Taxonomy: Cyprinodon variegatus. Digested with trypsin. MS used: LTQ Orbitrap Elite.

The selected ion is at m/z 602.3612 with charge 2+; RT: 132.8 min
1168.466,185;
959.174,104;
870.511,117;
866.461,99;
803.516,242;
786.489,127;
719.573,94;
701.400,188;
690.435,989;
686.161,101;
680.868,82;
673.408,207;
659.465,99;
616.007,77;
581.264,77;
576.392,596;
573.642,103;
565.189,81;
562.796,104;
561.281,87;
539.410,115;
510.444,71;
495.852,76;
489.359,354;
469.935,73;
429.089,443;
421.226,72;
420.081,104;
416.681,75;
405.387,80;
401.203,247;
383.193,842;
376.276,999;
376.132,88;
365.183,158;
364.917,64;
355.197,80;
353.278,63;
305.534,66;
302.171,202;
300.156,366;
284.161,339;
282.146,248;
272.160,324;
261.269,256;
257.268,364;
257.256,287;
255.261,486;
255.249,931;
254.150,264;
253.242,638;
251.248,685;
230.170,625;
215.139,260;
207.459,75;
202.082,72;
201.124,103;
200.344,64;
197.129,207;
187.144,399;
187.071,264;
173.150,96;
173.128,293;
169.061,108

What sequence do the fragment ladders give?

Precursor (2+) at m/z 602.3612: neutral mass 1202.708 Da.

The y-ion series, read from the C-terminus, with a start of 19.018 (water plus a proton):
y1 376.276: +357.258 = K(+229.16)
y2 489.359: +113.083 = L/I
y3 576.392: +87.033 = S
y4 690.435: +114.043 = N
y5 803.516: +113.081 = L/I
Going from the last y ion to the whole peptide (MH+): 400.20 = an unresolved gap

b series, read from the N-terminus, starting from a proton (1.007):
b ion 187.071: +186.064 = possibly W, or A + D, or E + G (order not shown)
b ion 300.156: +113.085 = L/I
b ion 401.203: +101.047 = T

Combined: <gap 186.064>LTLNSLK(+229.16). These steps give only the mass of each gap. Each L may be isoleucine.

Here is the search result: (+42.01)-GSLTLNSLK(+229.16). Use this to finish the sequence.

(+42.01)-GS weighs 186.064, for the gap of 186.064.
Whole peptide: calculated 1202.707 Da, measured 1202.708.

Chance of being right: 99%
What each peak is:
- b2-H2O, 169.061
- b2, 187.071
- intact tag, 230.170
- a3, 272.160
- b3-H2O, 282.146
- internal SLT-H2O, 284.161
- b3, 300.156
- internal SLT, 302.171
- y1, 376.276
- b4-H2O, 383.193
- b4, 401.203
- y2, 489.359
- y3, 576.392
- y4-NH3, 673.408
- y4, 690.435
- y5-NH3, 786.489
- y5, 803.516